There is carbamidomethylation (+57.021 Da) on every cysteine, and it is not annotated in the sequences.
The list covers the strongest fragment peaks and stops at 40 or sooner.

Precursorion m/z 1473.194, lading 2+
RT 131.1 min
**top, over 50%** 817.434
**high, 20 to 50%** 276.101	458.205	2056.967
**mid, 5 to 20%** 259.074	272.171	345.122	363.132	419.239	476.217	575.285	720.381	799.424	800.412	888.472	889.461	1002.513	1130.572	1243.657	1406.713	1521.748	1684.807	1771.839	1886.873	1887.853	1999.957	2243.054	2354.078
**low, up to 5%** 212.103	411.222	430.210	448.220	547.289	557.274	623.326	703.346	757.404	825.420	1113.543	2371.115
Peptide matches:
1. M[Oxidation]QSLVQWGLDSYDYLQNAPPGFFPR: 0.99
Formula: C136H193N33O39S; Calculated mass: 2944.3854 Da; Share of listed intensity explained: 93%; Bonds covered: 21 of 24; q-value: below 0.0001; From protein: MICOS complex subunit MIC26 (APOO, Q9BUR5); Position in protein: 89-113; Taxon: Homo sapiens; Precursor neutral mass: 2944.373 Da
Interpreted peaks:
y7: 817.434
b2: 276.101
y18: 2056.967
b4-H2O: 458.205
y2: 272.171
y8: 888.472
y12: 1406.713
b3: 363.132
y9: 1002.513
y6: 720.381
y10: 1130.572
y19: 2243.054
y15: 1771.839
b3-H2O: 345.122
y16: 1886.873
b4: 476.217
y3: 419.239
y11: 1243.657
b5: 575.285
y13: 1521.748
y20-NH3: 2354.078
y7-NH3: 800.412
b2-NH3: 259.074
y17: 1999.957
y14: 1684.807
y20: 2371.115
b6: 703.346
a4: 448.220
b2-CH4SO: 212.103
a5: 547.289
y5: 623.326
b7-CH4SO: 825.420
b5-H2O: 557.274
y10-NH3: 1113.543

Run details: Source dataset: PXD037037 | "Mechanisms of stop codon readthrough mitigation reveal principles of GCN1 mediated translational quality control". Organisms in this study: Caenorhabditis elegans and Homo sapiens. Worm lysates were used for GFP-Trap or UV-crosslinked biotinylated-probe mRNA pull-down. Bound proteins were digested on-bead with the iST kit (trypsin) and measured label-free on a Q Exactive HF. The digest was prepared with trypsin. The fragmentation method was HCD, and the measurements were made on Q Exactive HF.